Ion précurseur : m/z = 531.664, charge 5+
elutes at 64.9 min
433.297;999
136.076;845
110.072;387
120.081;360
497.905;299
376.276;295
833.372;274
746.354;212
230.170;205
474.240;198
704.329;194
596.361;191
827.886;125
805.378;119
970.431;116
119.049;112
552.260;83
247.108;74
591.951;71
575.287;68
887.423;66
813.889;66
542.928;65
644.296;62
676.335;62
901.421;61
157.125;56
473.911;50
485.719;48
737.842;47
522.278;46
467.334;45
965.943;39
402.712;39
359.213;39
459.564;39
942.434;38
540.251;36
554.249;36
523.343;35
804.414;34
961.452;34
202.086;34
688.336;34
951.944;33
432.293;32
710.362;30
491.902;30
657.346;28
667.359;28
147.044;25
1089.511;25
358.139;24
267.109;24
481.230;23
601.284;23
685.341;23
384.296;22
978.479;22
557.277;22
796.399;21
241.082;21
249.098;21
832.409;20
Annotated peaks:
y1: 376.28
y2: 433.30
y3: 596.36
b1: 359.21
b2: 474.24
b3: 575.29
b4: 704.33
b5: 833.37
b6: 970.43
b6²⁺: 485.72
b7²⁺: 554.25
b9³⁺: 459.56
b10²⁺: 746.35
b10³⁺: 497.91
b11²⁺: 827.89
b11³⁺: 552.26
b12²⁺: 901.42
b12³⁺: 601.28
b13²⁺: 965.94
b13³⁺: 644.30
b3-H2O: 557.28
b10-NH3²⁺: 737.84
a4: 676.34
a5: 805.38
a6: 942.43
int(EH-H2O): 249.10
int(EH): 267.11
int(HLRD): 522.28
imm H: 110.07
imm F: 120.08
imm Y: 136.08
tag ion: 230.17
Rank 1: [TMT6plex]-EDTEEHHLRDYFEQYGK[TMT6plex], very strong
Elemental formula: C112[13C]8H174N28[15N]2O38
Calculated mass: 2653.2814 Da
Bonds covered: 15 of 16
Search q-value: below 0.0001
Stretches of unproven order: L8-R9

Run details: Sample species: Homo sapiens. Sample details: run type: fraction series; material: cells; fraction: 2. Cleaved with trypsin. Precursors were fragmented using HCD; instrument: Q Exactive HF.